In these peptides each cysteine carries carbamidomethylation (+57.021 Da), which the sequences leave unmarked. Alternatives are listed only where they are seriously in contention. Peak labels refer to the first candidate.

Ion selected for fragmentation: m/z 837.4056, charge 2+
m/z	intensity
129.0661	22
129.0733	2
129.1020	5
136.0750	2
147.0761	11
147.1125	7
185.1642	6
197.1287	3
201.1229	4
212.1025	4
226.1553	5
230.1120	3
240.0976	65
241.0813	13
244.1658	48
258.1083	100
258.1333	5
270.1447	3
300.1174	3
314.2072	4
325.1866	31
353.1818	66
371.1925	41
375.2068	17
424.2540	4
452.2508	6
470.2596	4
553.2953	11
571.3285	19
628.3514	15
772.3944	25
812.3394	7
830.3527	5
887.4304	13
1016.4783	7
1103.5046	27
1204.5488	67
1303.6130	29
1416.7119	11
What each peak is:
ion	m/z
y1 +K	147.11
y2 +P	244.17
y3 +M	375.21
y5 +PV	571.33
y6 +G	628.35
y8 +GS	772.39
y9 +D	887.43
y10 +E	1016.48
y12 +TS	1204.55
y13 +V	1303.61
y14 +L	1416.71
b2 +EQ	258.11
b3 +L	371.19
b4 +V	470.26
b11	1103.50
y1-H2O	129.10
y2-H2O	226.16
b2-H2O	240.10
b2-NH3	241.08
b3-H2O	353.18
b4-H2O	452.25
b5-H2O	553.30
a2	230.11
internal-PV	197.13
internal-VT	201.12
internal-LVT	314.21
Top candidate: EQLVTSEDGSGPVMPK, probability 99%
Molecular formula: C70H116N18O27S
Backbone bonds with an ion: 11 of 15
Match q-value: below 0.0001
Source protein: Magnesium-protoporphyrin IX methyltransferase C-terminal domain-containing protein (LOC100819913, I1KP26)
Protein positions: 195-210
Stretches of unproven order: E1-Q2, T5-S6, G9-S10, P12-V13

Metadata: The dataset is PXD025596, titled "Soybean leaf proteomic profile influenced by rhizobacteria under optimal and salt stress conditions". The sample derives from Glycine max. Experimental condition: material: leaf; setting: growth chamber, vermiculite; time: 28 days after planting. Digested with trypsin. Acquisition was done on Q Exactive HF.